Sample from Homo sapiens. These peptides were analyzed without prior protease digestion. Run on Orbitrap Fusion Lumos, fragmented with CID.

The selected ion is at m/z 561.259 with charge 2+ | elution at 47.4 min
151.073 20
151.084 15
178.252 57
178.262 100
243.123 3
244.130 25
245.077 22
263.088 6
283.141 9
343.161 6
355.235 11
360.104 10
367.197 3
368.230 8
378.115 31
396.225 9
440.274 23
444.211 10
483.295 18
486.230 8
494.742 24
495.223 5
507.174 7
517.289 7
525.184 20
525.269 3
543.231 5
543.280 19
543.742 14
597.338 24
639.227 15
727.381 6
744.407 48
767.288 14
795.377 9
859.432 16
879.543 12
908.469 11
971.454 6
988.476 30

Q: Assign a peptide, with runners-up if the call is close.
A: LLQQNFDED
Probability correct: 99%

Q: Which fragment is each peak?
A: y2 +ED at 263.088 | y3 +D at 378.115 | y4 +F at 525.184 | y5 +N at 639.227 | y6 +Q at 767.288 | b3 +LLQ at 355.235 | b4 +Q at 483.295 | b5 +N at 597.338 | b6 +F at 744.407 | b7 +D at 859.432 | b8 +E at 988.476 | y2-H2O at 245.077 | y3-H2O at 360.104 | y4-H2O at 507.174 | b6-NH3 at 727.381 | b8-NH3 at 971.454

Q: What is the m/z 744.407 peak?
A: The ion b6 gives the peak at m/z 744.407; it corresponds to the first 6 residues (LLQQNF), charge 1+.